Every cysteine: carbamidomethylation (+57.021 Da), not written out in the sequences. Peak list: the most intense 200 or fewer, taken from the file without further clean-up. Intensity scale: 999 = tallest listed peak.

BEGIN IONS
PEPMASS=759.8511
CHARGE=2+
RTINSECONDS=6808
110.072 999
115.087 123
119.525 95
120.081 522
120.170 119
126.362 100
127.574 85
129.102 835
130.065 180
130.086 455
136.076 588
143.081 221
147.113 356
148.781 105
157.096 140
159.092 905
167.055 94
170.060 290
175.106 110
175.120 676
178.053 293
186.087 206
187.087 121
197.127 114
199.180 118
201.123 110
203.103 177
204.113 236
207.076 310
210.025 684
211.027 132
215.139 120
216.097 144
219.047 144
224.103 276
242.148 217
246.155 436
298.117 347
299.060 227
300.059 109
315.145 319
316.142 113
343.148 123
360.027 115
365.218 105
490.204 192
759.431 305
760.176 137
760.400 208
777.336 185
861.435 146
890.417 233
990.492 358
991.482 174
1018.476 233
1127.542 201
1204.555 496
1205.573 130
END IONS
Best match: WQWQLESEADAR
Estimated confidence: secure, 99%
Mods: none; Elemental formula: C67H95N19O22; Explained intensity: 25%; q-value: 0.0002; Neutral mass: 1517.688 Da
Peak annotations: immonium W (159.092), y1 (175.120), y2 (246.155), b2-NH3 (298.117), b2 (315.145), y7 (777.336), y8 (890.417), y9 (1018.476), y10 (1204.555)

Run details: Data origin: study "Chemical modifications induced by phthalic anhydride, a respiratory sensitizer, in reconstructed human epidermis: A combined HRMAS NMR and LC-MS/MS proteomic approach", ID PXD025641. Organism(s): Homo sapiens. Sample details: material: reconstructed human epidermis; treatment: phthalic anhydride (13C). Digestion enzyme: trypsin. Spectra from Q Exactive HF.